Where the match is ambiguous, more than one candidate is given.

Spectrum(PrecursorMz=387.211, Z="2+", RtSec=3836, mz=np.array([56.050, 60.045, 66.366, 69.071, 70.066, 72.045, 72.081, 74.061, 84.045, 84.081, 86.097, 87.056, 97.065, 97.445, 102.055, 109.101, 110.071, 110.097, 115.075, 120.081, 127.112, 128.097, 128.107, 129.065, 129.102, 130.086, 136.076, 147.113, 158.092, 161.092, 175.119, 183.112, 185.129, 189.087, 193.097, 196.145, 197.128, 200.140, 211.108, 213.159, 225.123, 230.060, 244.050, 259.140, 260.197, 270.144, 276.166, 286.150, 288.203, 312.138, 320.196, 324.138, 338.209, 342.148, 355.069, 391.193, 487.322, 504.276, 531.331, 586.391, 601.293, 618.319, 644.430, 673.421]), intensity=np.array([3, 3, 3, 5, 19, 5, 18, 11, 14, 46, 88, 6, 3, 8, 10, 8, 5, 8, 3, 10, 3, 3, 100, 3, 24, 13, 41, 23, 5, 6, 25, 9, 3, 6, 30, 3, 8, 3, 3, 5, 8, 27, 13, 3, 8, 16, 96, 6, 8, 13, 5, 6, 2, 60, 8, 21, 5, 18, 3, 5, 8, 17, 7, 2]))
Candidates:
1) APTISER	likely, 75%
2) another sequence or form	unlikely, 25%
Peak labels: 60.045 is Imm-S, 70.066 is Imm-P, 74.061 is Imm-T, 84.045 is Imm-E-H2O, 86.097 is Imm-L/I, 102.055 is Imm-E, 158.092 is y1-NH3, 175.119 is y1, 270.144 is b3, 286.150 is y2-H2O, 391.193 is y3, 504.276 is y4

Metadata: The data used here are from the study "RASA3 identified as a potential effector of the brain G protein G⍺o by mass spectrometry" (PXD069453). organism=Mus musculus. Experimental condition: material: whole brain lysate immunoprecipitate; treatment: control IgG IP; extract: gel plug in-gel tryptic digest. Enzymatic digestion was performed using trypsin. The measurements used Q Exactive Plus as the mass spectrometer and HCD for fragmentation.